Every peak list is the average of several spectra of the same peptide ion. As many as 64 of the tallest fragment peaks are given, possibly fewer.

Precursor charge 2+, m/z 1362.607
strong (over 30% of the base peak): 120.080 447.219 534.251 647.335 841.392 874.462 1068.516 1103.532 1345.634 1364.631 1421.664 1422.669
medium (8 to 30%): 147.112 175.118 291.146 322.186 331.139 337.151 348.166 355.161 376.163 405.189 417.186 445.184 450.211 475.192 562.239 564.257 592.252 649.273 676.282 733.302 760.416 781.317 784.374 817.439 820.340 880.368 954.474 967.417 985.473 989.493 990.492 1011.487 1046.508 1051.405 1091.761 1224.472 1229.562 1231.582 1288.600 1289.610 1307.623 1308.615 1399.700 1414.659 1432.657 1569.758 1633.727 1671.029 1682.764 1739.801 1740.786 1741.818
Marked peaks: 534.251 [y5], 874.462 [y9], 647.335 [y6], 1103.532 [y12], 1364.631 [y15], 1422.669 [y16 13C], 1421.664 [y16], 447.219 [y4], 120.080 [imm. F], 817.439 [y8], 592.252 [b7-H2O], 1308.615 [y14 13C], 1740.786 [y20 13C], 1046.508 [y11], 760.416 [y7], 1741.818 [y20 13C2], 1289.610 [y14-H2O], 1307.623 [y14], 1682.764 [y19], 331.139 [b4-H2O], 1739.801 [y20], 649.273 [b8-H2O], 820.340 [b11-H2O], 445.184 [b6-H2O], 147.112 [y1], 990.492 [y10 13C], 989.493 [y10], 781.317 [b10]
ID: SFGGGGFGGGGFGGGFGGGFGGDGGLLSGNEK
Confidence: firm
Not ruled out: -
Modified residues: none
Molecular formula: C120H166N34O40
Intensity explained: 55%
Stretches of unproven order: S1-G10, G11-F12, G14-F16, G19-F20, G29-E31

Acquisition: The analysed material came from Homo sapiens. Precursor fragmentation: HCD.